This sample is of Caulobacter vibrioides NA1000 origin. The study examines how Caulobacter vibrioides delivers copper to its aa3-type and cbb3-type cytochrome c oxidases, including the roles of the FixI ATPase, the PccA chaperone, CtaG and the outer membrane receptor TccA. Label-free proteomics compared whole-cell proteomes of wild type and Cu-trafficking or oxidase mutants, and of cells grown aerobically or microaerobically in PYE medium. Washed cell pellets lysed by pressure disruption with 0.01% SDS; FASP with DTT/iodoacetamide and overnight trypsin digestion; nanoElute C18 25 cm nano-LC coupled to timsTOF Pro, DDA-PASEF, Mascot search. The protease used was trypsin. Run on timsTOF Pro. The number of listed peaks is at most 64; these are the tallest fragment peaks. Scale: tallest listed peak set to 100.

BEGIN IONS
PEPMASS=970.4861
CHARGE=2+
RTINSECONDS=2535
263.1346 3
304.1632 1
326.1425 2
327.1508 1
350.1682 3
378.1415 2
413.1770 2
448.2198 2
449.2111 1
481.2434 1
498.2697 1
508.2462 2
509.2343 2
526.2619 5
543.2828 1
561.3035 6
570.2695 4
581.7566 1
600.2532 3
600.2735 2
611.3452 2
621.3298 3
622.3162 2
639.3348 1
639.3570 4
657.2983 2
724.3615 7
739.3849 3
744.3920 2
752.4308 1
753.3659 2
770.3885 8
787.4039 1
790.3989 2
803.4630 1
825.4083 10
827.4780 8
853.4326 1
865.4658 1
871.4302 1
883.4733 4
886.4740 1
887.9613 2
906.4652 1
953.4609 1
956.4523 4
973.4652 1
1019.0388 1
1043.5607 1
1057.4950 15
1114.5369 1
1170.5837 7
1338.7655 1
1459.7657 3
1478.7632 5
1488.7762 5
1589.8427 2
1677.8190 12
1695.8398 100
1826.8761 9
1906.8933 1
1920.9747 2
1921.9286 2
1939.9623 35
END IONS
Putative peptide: LMPNGGSLITMTYLGSER [0.50]; IMPNGGSLITMTYLGSER [0.50]
The sequence fits with Ile and with Leu.
Precursor neutral mass: 1938.958 Da
Peak identities (best match):
y2	304.1632
internal PNGGS	413.1770
y4	448.2198
internal PNGGSL	526.2619
y5-H2O	543.2828
y5	561.3035
b6	570.2695
b7	657.2983
y6	724.3615
b8-NH3	753.3659
b8	770.3885
y7	825.4083
b9-H2O	865.4658
b9	883.4733
y8	956.4523
y9	1057.4950
y10	1170.5837
y16-H2O	1677.8190
y16	1695.8398
y17	1826.8761
precursor	1939.9623